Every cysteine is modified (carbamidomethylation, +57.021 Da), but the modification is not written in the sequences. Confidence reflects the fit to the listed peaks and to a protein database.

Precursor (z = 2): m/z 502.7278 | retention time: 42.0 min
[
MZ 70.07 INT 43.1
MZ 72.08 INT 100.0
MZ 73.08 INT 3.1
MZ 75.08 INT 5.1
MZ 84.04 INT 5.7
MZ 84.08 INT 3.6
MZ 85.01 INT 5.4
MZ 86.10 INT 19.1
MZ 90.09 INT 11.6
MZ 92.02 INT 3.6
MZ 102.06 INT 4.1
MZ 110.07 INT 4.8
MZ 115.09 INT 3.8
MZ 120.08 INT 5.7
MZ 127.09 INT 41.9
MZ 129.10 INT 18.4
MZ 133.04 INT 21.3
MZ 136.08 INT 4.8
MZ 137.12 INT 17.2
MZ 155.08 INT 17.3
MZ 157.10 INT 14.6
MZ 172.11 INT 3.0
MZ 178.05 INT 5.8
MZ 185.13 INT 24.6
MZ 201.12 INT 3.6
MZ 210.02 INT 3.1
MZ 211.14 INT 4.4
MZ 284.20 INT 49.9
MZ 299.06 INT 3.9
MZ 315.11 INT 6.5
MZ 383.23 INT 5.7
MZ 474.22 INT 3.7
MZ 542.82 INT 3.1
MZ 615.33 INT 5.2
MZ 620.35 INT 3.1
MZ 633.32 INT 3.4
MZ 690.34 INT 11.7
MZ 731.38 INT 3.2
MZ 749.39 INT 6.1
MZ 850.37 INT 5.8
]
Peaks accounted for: {"70.07": "immonium P", "72.08": "immonium V", "120.08": "immonium F", "127.09": "a2", "133.04": "immonium C(cam)", "155.08": "b2", "185.13": "y1", "284.20": "y2", "315.11": "b3", "474.22": "y8^2", "633.32": "y5", "690.34": "y6", "850.37": "y7"}
Putative peptide: GPCGSFDVR[Label:13C(6)15N(4)]
Est. probability: 99%
Explained intensity: 66%
Backbone bonds with an ion: 6 of 8
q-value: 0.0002
Protein: ATP-dependent RNA helicase DHX30 (DHX30, Q7L2E3)
Neutral mass: 1003.441 Da

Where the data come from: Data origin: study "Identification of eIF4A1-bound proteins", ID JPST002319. The origin of the sample is Homo sapiens. The sample: strain: HEK293; material: cells; extract: streptavidin pulldown; silac mix: light naive cells vs heavy SBP-tagged eIF4A1-expressing cells. Cleaved with trypsin. MS used: Q Exactive.